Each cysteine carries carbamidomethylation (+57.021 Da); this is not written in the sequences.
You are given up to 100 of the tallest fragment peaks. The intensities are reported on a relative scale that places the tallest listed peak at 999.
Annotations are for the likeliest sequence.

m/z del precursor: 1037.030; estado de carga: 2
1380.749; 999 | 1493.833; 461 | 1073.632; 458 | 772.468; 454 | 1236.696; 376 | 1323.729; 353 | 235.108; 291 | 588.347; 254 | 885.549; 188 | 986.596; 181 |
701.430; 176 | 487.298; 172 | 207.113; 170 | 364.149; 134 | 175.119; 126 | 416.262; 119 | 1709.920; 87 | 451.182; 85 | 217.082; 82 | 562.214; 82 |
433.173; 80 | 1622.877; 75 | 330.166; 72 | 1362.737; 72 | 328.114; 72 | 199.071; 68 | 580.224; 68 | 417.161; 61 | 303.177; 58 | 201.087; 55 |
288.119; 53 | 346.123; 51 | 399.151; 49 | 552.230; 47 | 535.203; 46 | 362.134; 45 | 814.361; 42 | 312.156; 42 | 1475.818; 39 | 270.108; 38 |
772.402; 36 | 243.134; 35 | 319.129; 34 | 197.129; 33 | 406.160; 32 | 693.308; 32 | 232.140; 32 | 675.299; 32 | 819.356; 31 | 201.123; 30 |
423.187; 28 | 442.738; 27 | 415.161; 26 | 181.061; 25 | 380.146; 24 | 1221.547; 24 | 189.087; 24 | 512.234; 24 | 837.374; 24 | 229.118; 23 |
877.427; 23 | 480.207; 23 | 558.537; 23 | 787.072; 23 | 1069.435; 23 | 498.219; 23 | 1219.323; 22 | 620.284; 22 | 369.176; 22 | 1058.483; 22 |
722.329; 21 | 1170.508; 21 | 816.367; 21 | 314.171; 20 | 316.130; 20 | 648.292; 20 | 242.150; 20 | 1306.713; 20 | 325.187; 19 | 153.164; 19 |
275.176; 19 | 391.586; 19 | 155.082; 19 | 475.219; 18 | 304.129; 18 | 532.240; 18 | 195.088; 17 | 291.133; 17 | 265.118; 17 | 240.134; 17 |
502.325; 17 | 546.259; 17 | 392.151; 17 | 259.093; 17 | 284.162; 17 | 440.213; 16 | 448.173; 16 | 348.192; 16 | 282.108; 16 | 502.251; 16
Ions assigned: {"175.12": "y1 +R", "303.18": "y2 +Q", "416.26": "y3 +L", "487.30": "y4 +A", "588.35": "y5 +T", "701.43": "y6 +L", "772.47": "y7 +A", "885.55": "y8 +I", "986.60": "y9 +T", "1073.63": "y10 +S", "1236.70": "y11 +Y", "1323.73": "y12 +S", "1380.75": "y13 +G", "1493.83": "y14 +L", "1622.88": "y15 +E", "1709.92": "y16 +S", "235.11": "b2 +YA", "364.15": "b3 +E", "451.18": "b4 +S", "580.22": "b5 +E", "693.31": "b6 +L", "1362.74": "y13-H2O", "1475.82": "y14-H2O", "433.17": "b4-H2O", "562.21": "b5-H2O", "675.30": "b6-H2O", "819.36": "b8-H2O", "207.11": "a2", "423.19": "a4", "552.23": "a5", "189.09": "internal ST", "199.07": "internal ES-H2O", "201.09": "internal AE", "217.08": "internal ES", "242.15": "internal LQ", "243.13": "internal EL", "270.11": "internal AES-H2O", "288.12": "internal AES", "312.16": "internal SEL-H2O", "328.11": "internal ESE-H2O", "330.17": "internal SEL", "346.12": "internal ESE", "417.16": "internal AESE"}
Proposed peptide: YAESELGSYSTIALTALQR - near certain
Modified residues: none | Calculated mass: 2072.0426 Da | Share of listed intensity explained: 83% | Bonds covered: 17 of 18 | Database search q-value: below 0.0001 | From protein: Vitellogenin domain-containing protein (mttp, A0A8C4DHA7) | Species: Dicentrarchus labrax | Measured neutral mass: 2072.045 Da

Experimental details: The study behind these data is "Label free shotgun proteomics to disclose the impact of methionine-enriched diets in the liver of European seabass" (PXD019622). The biological source of the sample is Dicentrarchus labrax. Conditions of this sample: material: liver; time: 85 days of feeding. Digestion protease: trypsin. Instrument: Q Exactive.